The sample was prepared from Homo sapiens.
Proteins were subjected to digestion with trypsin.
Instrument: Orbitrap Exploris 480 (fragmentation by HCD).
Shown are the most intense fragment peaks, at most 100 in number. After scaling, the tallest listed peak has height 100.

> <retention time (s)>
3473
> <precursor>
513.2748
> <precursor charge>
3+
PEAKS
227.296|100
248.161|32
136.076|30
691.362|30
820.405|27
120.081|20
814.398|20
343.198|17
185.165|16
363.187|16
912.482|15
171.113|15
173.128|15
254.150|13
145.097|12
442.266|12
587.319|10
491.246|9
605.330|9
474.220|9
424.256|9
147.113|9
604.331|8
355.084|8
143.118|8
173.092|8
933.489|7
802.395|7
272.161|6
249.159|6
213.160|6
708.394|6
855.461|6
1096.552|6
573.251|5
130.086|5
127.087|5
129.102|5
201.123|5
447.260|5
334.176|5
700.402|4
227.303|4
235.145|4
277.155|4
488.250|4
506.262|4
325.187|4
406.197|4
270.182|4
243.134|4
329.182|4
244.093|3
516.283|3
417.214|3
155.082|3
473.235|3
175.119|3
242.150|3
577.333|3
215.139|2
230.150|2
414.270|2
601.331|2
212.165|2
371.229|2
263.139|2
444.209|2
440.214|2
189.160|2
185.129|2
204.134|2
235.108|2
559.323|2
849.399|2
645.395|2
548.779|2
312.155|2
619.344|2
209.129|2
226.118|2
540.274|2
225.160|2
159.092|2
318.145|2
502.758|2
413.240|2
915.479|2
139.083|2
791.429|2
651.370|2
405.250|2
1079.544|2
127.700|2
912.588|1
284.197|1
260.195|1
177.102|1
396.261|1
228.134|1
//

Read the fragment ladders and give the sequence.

Precursor record: m/z 513.2748 | charge 3+ | neutral mass 1536.803 Da.

y series, C-terminal end first, starting from the mass of water plus a proton (19.018):
y1 147.113: +128.095 = K
y2 248.161: +101.048 = T
y3 363.187: +115.026 = D
y4 491.246: +128.059 = Q
y5 604.331: +113.085 = L/I
y6 691.362: +87.031 = S
y7 820.405: +129.043 = E
y8 933.489: +113.084 = L/I
y9 1096.552: +163.063 = Y
Gap between the last y ion and the whole peptide (MH+): 441.26 = an open gap

Stepping through the b ions from the N-terminus, beginning from a proton (1.007):
b2 173.092: +172.085 = perhaps A + T (order unknown)
b3 272.161: +99.069 = V
b4 343.198: +71.037 = A
b5 442.266: +99.068 = V
b6 605.330: +163.064 = Y

What the steps support is {172.085}VAVYLESLQDTK; they leave the rest open. I and L are not distinguished.

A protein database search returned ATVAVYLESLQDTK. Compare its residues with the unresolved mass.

172.085 Da is AT, whose residues add up to 172.085.
The whole peptide comes to 1536.804 Da, against 1536.803 measured.

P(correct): 0.99
Explained peaks: 129.102: y1-18; 130.086: y1-17; 136.076: imm Y; 143.118: internal VA-28; 145.097: a2; 147.113: y1; 155.082: b2-18; 171.113: internal VA; 173.092: b2; 173.128: internal TV-28; 201.123: internal TV; 215.139: internal LE-28; 230.150: y2-18; 235.145: internal VY-28; 242.150: internal LQ; 243.134: internal LE; 244.093: internal QD; 248.161: y2; 249.159: internal YL-28; 254.150: b3-18; 263.139: internal VY; 270.182: internal VAV; 272.161: b3; 277.155: internal YL; 325.187: b4-18; 329.182: internal SLQ; 334.176: internal AVY; 343.198: b4; 363.187: y3; 371.229: internal TVAV; 406.197: internal YLE; 414.270: a5; 424.256: b5-18; 442.266: b5; 444.209: internal SLQD; 447.260: internal AVYL; 473.235: y4-18; 474.220: y4-17; 491.246: y4; 548.779: y9(2+); 577.333: a6; 587.319: b6-18; 604.331: y5; 605.330: b6; 691.362: y6; 700.402: b7-18; 802.395: y7-18; 820.405: y7; 915.479: y8-18; 933.489: y8; 1096.552: y9